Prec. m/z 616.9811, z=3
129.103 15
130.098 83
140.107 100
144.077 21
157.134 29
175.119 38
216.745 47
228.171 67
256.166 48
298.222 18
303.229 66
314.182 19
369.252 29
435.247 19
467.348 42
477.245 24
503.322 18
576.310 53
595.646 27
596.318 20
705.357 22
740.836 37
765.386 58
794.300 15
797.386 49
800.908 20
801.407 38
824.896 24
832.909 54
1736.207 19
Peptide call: K(+56.03)ALSRQEM(+15.99)QEVQSSR
Est. probability: 65%
Other contenders: (+56.03)-KALSRQEM(+15.99)QEVQSSR (prob. 20%)
Localization is not certain.
From protein: Heterogeneous nuclear ribonucleoproteins A2/B1 (HNRNPA2B1, P22626)
Position in protein: 186-200
Organism: Homo sapiens
Precursor neutral mass: 1847.921 Da
Ions assigned (first sequence): 157.134 (a1); 175.119 (y1); 228.171 (a2); 256.166 (b2); 369.252 (b3); 435.247 (b7++); 477.245 (y4); 576.310 (y5); 595.646 (prec-CH4SO+++); 705.357 (y6); 740.836 (y12++); 765.386 (y13-CH4SO++); 797.386 (y13++); 800.908 (y14-CH4SO++); 832.909 (y14++)

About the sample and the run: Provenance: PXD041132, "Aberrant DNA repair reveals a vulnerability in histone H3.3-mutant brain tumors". The sample analysed here came from Homo sapiens. Sample conditions: run type: blank. Enzyme used for proteolysis: trypsin. Measured on Q Exactive HF (HCD).